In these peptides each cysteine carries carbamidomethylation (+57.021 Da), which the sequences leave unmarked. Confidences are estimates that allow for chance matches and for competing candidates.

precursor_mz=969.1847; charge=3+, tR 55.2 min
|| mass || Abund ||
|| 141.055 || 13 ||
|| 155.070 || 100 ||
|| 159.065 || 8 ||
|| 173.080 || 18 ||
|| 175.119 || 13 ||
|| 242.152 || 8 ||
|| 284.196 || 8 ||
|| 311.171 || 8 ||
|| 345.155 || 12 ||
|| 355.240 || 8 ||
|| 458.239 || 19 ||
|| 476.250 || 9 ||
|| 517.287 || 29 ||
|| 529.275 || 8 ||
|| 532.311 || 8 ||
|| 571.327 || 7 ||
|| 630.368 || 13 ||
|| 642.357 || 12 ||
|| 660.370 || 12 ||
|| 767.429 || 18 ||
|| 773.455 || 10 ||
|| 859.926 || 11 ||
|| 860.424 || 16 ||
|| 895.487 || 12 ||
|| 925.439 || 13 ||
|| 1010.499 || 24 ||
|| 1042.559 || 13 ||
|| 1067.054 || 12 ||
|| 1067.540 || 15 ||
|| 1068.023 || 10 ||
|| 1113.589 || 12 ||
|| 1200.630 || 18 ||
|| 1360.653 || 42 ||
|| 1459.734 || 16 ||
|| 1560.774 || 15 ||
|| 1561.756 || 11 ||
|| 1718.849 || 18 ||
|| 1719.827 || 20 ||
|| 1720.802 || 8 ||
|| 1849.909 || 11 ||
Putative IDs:
  GALSFIALIGLMGTTVCSAFQHLGWVR: confident
Modifications: only the fixed ones
Calculated monoisotopic mass: 2904.5143 Da
Precursor mass error: +6.2 ppm
Matched intensity: 63%
Protein's organism: Bos taurus
Order taken from the database: G1-L3, S4-F5, I6-A7, G10-L11, G13-T14, G24-V26
Explained peaks: y1 175.119, b3 242.152, int. LIG 284.196, b4-H2O 311.171, b5-H2O 458.239, b5 476.250, y4 517.287, b6-H2O 571.327, y5 630.368, b7-H2O 642.357, b7 660.370, y6 767.429, b8 773.455, y15^2 859.926, y15^2+i 860.424, y7 895.487, y16^2 925.439, y18^2 1010.499, y8 1042.559, y19^2 1067.054, y9 1113.589, y10 1200.630, y11 1360.653, y12 1459.734, y13 1560.774, y15 1718.849, y16 1849.909

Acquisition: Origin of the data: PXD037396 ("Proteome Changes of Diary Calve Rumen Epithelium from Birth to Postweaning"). The sample material stems from Bos taurus. Sample details: strain: Holstein; material: rumen epithelium. Proteins were proteolysed with trypsin. Instrument and fragmentation method: Q Exactive HF, HCD.